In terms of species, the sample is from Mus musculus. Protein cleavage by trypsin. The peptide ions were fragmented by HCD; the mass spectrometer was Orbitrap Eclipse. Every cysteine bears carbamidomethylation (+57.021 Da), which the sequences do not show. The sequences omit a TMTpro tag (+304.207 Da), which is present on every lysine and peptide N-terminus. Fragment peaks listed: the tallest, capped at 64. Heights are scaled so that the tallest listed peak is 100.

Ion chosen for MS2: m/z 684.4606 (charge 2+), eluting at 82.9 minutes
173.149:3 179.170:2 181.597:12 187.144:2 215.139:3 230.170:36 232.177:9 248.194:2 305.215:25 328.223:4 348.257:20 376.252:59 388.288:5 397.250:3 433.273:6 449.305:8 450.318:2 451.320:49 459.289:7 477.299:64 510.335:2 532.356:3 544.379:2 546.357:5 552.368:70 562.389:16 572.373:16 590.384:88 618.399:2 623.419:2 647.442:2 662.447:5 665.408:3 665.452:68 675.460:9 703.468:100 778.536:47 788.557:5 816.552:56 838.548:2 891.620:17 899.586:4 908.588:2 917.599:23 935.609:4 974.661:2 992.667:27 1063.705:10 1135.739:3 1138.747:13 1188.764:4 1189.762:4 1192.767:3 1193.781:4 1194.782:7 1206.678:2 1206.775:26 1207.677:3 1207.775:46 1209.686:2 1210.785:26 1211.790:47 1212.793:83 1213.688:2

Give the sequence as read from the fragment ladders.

The precursor appears at m/z 684.4606 with charge 2+; its neutral mass is 1366.907 Da.

y series, reading in from the C-terminus, initial value water plus a proton (19.018):
y1 451.320: +432.302 = K(+304.21)
y2 552.368: +101.048 = T
y3 665.452: +113.084 = L/I
y4 778.536: +113.084 = L/I
y5 891.620: +113.084 = L/I
y6 992.667: +101.047 = T
The gap from the last y ion to the whole peptide (MH+) is 375.25, which corresponds to A with the terminal +304.21

b ladder, read from the N-terminal end, beginning with a proton (1.007):
b1 376.252: +375.245 = A with the terminal +304.21
b2 477.299: +101.047 = T
b3 590.384: +113.085 = L/I
b4 703.468: +113.084 = L/I
b5 816.552: +113.084 = L/I
b6 917.599: +101.047 = T
Step from the last b ion to MH+ less water: 432.30 = K(+304.21)

The peptide comes out as ATIILTK, calculated mass 1366.904 Da. The steps do not tell L from I, so the letters chosen there are not shown by the ladders.

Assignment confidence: 99%
Assignments: 187.144 -> internal TI-CO | 215.139 -> internal TI | 305.215 -> tag ion | 328.223 -> internal TII | 348.257 -> a1 | 376.252 -> b1 | 449.305 -> a2 | 451.320 -> y1 | 459.289 -> b2-H2O | 477.299 -> b2 | 552.368 -> y2 | 562.389 -> a3 | 572.373 -> b3-H2O | 590.384 -> b3 | 647.442 -> y3-H2O | 665.452 -> y3 | 675.460 -> precursor-H2O++ | 703.468 -> b4 | 778.536 -> y4 | 788.557 -> a5 | 816.552 -> b5 | 891.620 -> y5 | 899.586 -> b6-H2O | 917.599 -> b6 | 974.661 -> y6-H2O | 992.667 -> y6